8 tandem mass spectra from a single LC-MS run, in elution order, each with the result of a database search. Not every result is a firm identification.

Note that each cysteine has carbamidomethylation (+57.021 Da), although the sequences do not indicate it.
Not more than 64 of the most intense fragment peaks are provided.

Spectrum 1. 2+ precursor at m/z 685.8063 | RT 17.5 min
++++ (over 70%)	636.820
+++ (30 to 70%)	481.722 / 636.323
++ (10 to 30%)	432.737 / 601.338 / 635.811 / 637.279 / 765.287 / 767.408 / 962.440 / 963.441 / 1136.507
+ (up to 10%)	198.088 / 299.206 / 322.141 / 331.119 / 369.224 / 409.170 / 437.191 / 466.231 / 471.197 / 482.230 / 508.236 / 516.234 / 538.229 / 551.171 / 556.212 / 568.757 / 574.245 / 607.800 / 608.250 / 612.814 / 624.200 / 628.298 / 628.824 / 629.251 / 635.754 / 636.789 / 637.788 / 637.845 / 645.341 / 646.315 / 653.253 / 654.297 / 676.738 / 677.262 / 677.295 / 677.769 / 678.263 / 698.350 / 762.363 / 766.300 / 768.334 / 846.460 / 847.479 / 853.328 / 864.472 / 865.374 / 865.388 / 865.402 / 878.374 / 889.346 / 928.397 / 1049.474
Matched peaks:
601.34,y5
768.33,y6 +S[+79.9663]
865.39,y7 +P
962.44,y8 +P
481.72,y8^2
1049.47,y9 +S
1136.51,y10 +S
568.76,y10^2
322.14,b3 +SFS
409.17,b4 +S
767.41,y7-H3PO4
864.47,y8-H3PO4
432.74,y8-H3PO4^2
516.23,y9-H2O^2
636.82,parent-H3PO4^2
677.30,parent-NH3^2
Sequences that fit:
* SFSSPPS[+79.9663]PSNKR [0.98]
Intensity explained: 44%
Protein match: Uncharacterized protein C6orf132 (C6orf132, Q5T0Z8)
Organism: Homo sapiens

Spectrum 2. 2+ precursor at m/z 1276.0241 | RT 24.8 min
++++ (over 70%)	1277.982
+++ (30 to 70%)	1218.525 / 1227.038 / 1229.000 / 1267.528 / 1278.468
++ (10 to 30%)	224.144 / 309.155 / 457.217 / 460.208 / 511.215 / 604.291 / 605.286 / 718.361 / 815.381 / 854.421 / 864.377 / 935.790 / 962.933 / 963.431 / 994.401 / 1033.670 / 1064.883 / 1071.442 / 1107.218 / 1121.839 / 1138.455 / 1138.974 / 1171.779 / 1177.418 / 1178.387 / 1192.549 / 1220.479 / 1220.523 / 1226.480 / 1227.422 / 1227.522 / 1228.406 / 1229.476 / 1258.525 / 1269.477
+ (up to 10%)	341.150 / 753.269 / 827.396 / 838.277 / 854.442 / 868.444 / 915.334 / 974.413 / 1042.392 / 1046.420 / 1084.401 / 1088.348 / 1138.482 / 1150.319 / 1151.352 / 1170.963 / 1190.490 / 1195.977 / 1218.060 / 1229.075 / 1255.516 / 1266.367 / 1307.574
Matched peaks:
604.29,y5
854.42,y7 +HI
1192.55,y11
1307.57,y12 +D
962.93,y19^2
1046.42,y20^2 +S[+79.9663]
1138.48,y22^2 +PS
460.21,b5
1226.48,b13-H2O
1227.04,parent-H3PO4^2
1267.53,parent-NH3^2
963.43,y19^2 M+1
Sequences that fit:
* SSTPSS[+79.9663]PTGTSSSDSGGHHIGWGER [0.55]
* S[+79.9663]STPSSPTGTSSSDSGGHHIGWGER [0.15]
* SSTPSSPTGTSSS[+79.9663]DSGGHHIGWGER [0.05]
The peaks do not settle the modification site.

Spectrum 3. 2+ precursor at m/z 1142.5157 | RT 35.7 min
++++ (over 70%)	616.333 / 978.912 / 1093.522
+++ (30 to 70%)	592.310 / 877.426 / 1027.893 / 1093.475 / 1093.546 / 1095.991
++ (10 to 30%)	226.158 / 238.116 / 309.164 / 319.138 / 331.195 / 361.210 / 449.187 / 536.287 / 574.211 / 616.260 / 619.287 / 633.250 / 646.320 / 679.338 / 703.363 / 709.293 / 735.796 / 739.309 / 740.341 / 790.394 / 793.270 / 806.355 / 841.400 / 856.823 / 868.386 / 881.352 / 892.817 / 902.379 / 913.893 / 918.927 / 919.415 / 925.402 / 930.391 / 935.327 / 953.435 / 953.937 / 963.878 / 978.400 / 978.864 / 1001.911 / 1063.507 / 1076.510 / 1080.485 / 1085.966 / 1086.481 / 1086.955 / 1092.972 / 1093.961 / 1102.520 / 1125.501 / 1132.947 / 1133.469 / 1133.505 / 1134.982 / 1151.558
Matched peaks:
331.20,y3 +SPK
616.33,y6 +PTS
703.36,y7 +S
790.39,y8 +S
877.43,y9 +S
1063.51,y11 +SV
1001.91,y20^2
1085.97,y22^2 +PA
449.19,b4
592.31,b7-H3PO4
679.34,b8-H3PO4
1093.52,parent-H3PO4^2
1133.51,parent-H2O^2
Sequences that fit:
* LPAS[+79.9663]PSGSEDLSSVSSSPTSSPK [0.35]
* LPASPSGSEDLS[+79.9663]SVSSSPTSSPK [0.30]
* LPASPSGSEDLSS[+79.9663]VSSSPTSSPK [0.25]
The peaks do not settle the modification site.
Protein match: KAT8 regulatory NSL complex subunit 3 (KANSL3, Q9P2N6)
Organism: Homo sapiens

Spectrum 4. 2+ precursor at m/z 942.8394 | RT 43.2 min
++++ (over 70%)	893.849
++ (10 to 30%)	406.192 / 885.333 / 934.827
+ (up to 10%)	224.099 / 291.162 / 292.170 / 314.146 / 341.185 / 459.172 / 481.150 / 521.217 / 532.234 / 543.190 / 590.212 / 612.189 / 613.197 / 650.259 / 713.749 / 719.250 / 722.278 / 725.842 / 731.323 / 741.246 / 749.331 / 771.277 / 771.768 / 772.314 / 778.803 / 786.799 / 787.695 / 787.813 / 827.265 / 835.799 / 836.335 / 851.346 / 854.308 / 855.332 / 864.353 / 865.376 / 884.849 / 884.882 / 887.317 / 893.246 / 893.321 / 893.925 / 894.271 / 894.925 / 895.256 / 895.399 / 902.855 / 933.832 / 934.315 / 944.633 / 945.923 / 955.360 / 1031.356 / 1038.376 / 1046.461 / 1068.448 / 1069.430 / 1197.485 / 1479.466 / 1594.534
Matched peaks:
1031.36,y8
1479.47,y11 +CCQ
406.19,b3 +YLE
854.31,b6 +CCQ
893.85,parent-H3PO4^2
933.83,parent-H2O^2
934.32,parent-NH3^2
Sequences that fit:
* YLECCQVS[+79.9663]NS[+79.9663]DPPR [0.60]

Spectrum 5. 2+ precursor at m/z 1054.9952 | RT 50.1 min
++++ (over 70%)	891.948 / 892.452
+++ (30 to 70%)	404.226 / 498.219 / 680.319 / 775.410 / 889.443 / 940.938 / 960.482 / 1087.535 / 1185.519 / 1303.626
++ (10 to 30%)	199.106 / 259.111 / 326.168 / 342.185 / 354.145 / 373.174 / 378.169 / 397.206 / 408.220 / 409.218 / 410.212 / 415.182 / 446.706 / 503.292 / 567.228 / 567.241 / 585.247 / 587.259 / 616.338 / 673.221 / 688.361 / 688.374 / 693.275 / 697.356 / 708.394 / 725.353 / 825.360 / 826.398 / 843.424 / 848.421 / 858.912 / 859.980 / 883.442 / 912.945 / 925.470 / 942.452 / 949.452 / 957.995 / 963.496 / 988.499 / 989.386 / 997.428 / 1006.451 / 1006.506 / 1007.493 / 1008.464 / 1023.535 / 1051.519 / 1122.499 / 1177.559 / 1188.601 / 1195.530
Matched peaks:
404.23,y4
503.29,y5 +V
688.37,y7 +GQ
775.41,y8 +S
889.44,y9 +N
960.48,y10 +A
1188.60,y12 +DL
1303.63,y13 +D
940.94,y18^2
326.17,b3 +LDP
843.42,y17-H3PO4^2
891.95,y18-H3PO4^2
949.45,y19-H3PO4^2
708.39,b7-H3PO4
1051.52,b10-H3PO4
415.18,int DDLA
892.45,y18-H3PO4^2 M+1
Sequences that fit:
* LDPTLS[+79.9663]VDDLANSGQVGTAR [0.75]
* LDPT[+79.9663]LSVDDLANSGQVGTAR [0.25]
The peaks do not settle the modification site.
Protein match: TGF-beta receptor type-2 (TGFBR2, P37173)
Organism: Homo sapiens

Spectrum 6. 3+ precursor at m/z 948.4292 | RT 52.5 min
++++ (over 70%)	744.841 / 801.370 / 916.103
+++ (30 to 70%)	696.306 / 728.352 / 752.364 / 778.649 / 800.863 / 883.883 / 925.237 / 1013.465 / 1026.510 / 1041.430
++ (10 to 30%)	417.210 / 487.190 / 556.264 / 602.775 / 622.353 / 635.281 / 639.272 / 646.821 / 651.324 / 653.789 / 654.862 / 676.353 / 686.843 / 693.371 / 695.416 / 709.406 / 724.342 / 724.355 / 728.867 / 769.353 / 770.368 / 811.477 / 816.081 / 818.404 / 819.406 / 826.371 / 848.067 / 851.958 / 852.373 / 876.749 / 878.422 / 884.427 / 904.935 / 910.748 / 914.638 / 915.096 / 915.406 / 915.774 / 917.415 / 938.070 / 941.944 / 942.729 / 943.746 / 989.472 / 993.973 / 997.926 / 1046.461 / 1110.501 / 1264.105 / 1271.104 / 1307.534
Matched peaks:
651.32,y7
752.36,y8 +T
1013.47,y11 +SSS
1110.50,y12 +P
639.27,y13^2 +S[+79.9663]
800.86,y16^2 +PLL
1046.46,b19^2
646.82,y14-H3PO4^2
818.40,b15-H3PO4^2
915.77,parent-H3PO4^3
801.37,y16^2 M+1
Sequences that fit:
* TSDPTQDLHFTPLLS[+79.9663]PSSSTSASSTAK [0.80]
* TSDPTQDLHFT[+79.9663]PLLSPSSSTSASSTAK [0.10]
The peaks do not settle the modification site.
Protein match: Protein TANC1 (TANC1, Q9C0D5)
Organism: Homo sapiens

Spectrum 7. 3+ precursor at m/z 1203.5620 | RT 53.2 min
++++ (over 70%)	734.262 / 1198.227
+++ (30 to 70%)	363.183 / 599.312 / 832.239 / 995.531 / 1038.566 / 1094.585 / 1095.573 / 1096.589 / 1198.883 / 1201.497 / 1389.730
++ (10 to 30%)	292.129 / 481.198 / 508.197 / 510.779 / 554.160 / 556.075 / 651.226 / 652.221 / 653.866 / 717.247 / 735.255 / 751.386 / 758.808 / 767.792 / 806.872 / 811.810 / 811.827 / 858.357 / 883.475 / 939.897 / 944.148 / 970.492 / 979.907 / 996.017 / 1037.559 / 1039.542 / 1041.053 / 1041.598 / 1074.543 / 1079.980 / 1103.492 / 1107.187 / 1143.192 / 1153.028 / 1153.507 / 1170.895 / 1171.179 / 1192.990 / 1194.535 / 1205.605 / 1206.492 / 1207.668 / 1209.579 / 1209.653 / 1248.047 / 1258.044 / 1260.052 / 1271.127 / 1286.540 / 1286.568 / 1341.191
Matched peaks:
363.18,y3 +SEK
599.31,y5 +HV
1037.56,y9
1094.59,y10 +G
1207.67,y11 +I
653.87,y12^2 +V
1038.57,y19^2
292.13,b2 +YQ
651.23,b5 +DED
832.24,b6 +T[+79.9663]
979.91,b16^2
1201.50,b20^2
1258.04,b21^2 +I
1286.57,b22^2 +G
510.78,y9-NH3^2
734.26,b6-H3PO4
1192.99,b20-NH3^2
1170.90,parent-H3PO4^3
Sequences that fit:
* YQDEDT[+79.9663]PPQEHISPQITNEVIGPELVHVSEK [0.80]
* YQDEDTPPQEHIS[+79.9663]PQITNEVIGPELVHVSEK [0.10]
The peaks do not settle the modification site.
Protein match: Disks large homolog 1 (DLG1, Q12959)
Organism: Homo sapiens

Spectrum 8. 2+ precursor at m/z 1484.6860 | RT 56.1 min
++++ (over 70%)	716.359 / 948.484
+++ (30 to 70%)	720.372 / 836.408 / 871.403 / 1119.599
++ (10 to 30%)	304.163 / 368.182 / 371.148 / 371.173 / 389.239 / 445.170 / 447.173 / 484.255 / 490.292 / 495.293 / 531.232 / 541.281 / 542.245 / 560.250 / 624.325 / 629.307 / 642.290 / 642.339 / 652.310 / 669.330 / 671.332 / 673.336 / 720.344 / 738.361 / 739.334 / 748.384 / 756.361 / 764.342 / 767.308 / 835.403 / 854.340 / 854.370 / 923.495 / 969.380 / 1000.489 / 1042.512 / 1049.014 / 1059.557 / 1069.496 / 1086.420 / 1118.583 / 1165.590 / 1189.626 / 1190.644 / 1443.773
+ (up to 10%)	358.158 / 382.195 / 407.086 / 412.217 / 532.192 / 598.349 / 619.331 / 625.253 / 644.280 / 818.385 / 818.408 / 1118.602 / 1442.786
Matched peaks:
389.24,y3 +LEK
490.29,y4 +T
619.33,y5 +E
720.37,y6 +T
835.40,y7 +D
948.48,y8 +L
1118.60,y10 +GI
1189.63,y11 +A
1442.79,y14 +GPV
1000.49,y19^2
767.31,b6
854.34,b7 +S
969.38,b8 +D
818.39,y7-NH3
1049.01,y20-H2O^2
669.33,b6-H3PO4
756.36,b7-H3PO4
871.40,b8-H3PO4
1069.50,b10-H3PO4
447.17,int DTET
Sequences that fit:
* T[+79.9663]QLASWSDPTEETGPVAGILDTETLEK [0.75]
* TQLAS[+79.9663]WSDPTEETGPVAGILDTETLEK [0.20]
The peaks do not settle the modification site.
Protein match: Plectin (PLEC, Q15149)
Organism: Homo sapiens

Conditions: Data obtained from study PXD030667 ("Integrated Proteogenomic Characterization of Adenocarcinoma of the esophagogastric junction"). This sample is of Homo sapiens origin. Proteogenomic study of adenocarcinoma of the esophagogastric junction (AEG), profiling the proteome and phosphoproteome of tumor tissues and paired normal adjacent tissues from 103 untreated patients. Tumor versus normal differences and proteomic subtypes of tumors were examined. Proteins were subjected to digestion with trypsin. Acquired on autoflex.